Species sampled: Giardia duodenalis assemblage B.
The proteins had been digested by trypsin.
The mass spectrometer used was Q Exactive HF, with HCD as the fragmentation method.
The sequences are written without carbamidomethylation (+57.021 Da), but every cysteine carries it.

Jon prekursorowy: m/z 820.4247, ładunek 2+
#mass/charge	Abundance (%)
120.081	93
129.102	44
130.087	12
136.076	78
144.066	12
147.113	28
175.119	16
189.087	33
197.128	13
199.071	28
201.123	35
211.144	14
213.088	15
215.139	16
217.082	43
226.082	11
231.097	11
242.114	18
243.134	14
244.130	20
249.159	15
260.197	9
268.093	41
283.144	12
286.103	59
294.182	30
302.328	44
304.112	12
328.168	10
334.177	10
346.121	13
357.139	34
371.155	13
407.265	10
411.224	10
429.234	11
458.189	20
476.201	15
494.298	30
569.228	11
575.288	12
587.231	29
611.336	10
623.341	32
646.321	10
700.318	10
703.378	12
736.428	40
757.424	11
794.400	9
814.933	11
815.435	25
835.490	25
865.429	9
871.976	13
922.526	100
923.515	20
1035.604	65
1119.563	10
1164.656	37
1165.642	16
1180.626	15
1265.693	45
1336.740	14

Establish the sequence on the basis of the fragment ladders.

In neutral form, the 2+ precursor at m/z 820.4247 has a mass of 1638.835 Da.

y-ion series, C-terminus onward, starting at 19.018 (water plus a proton):
y1 147.113: +128.095 = K
y2 294.182: +147.069 = F
y3 407.265: +113.083 = L/I
y4 494.298: +87.033 = S
y5 623.341: +129.043 = E
y6 736.428: +113.087 = L/I
y7 835.490: +99.062 = V
y8 922.526: +87.036 = S
y9 1035.604: +113.078 = L/I
y10 1164.656: +129.052 = E
y11 1265.693: +101.037 = T
y12 1336.740: +71.047 = A
The last y ion falls 303.10 short of MH+, which corresponds to an unresolved gap

b series, reading in from the N-terminus, initial value a proton (1.007):
b2 217.082: +216.075 = a gap, perhaps D + T, or E + S
b3 304.112: +87.030 = S
b5 476.201: +172.089 = a gap, perhaps A + T

Putting the steps together: <gap 216.075>SATELSVLESLFK. This is not a full sequence. Mass does not tell L from I, so L stands for either.

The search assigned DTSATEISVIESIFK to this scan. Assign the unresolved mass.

216.075: DT, 216.075 by calculation
Peptide mass: 1638.835 Da (calculated).

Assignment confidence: very high, 99%
Labelled peaks: 120.08 -> imm. F; 129.10 -> y1-H2O; 130.09 -> y1-NH3; 147.11 -> y1; 189.09 -> a2; 199.07 -> b2-H2O; 201.12 -> int. IS; 213.09 -> int. TE-H2O; 215.14 -> int. EI-CO; 217.08 -> b2; 231.10 -> int. TE; 243.13 -> int. EI; 286.10 -> b3-H2O; 294.18 -> y2; 304.11 -> b3; 357.14 -> b4-H2O; 407.27 -> y3; 429.23 -> int. EISV; 458.19 -> b5-H2O; 476.20 -> b5; 494.30 -> y4; 587.23 -> b6-H2O; 623.34 -> y5; 700.32 -> b7-H2O; 703.38 -> y13-H2O++; 736.43 -> y6; 835.49 -> y7; 922.53 -> y8; 1035.60 -> y9; 1164.66 -> y10; 1265.69 -> y11; 1336.74 -> y12